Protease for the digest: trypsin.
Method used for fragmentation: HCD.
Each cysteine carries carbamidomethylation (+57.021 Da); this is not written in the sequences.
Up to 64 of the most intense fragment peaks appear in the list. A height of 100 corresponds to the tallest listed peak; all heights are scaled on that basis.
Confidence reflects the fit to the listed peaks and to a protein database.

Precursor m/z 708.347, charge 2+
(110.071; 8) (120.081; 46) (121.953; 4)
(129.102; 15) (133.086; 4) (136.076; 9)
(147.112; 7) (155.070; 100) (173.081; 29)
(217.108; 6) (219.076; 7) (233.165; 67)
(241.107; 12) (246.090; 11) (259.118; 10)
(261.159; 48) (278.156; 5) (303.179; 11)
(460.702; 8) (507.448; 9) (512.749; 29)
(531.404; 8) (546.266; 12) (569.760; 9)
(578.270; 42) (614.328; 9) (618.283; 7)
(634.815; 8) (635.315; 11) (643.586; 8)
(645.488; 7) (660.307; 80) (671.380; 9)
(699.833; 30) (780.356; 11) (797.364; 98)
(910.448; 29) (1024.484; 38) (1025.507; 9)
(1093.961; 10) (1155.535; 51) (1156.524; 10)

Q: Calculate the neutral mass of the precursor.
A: A neutral mass of 1414.679 Da follows from (m/z − 1.00728) × 2.

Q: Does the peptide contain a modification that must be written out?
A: No.

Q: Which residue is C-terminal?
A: Arginine, symbol R.

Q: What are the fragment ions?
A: y3 +AGR at 303.179, y5 +NE at 546.266, y6 +N at 660.307, y7 +H at 797.364, y8 +L at 910.448, y9 +N at 1024.484, y9²⁺ at 512.749, y10 +M at 1155.535, y10²⁺ at 578.270, y11²⁺ +L at 634.815, b2 +FL at 261.159, y10-NH3²⁺ at 569.760, a2 at 233.165, prec-NH3²⁺ at 699.833, internal MN at 246.090, H immonium at 110.071, F immonium at 120.081, y11²⁺ iso1 at 635.315

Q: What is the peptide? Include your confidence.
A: FLMNLHNNEAGR
Estimated confidence: near certain, 99%
Other contenders: none

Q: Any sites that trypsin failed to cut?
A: It has none.

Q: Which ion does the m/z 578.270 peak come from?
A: What appears at m/z 578.270 is y10²⁺, namely the last 10 residues (MNLHNNEAGR), charge 2+.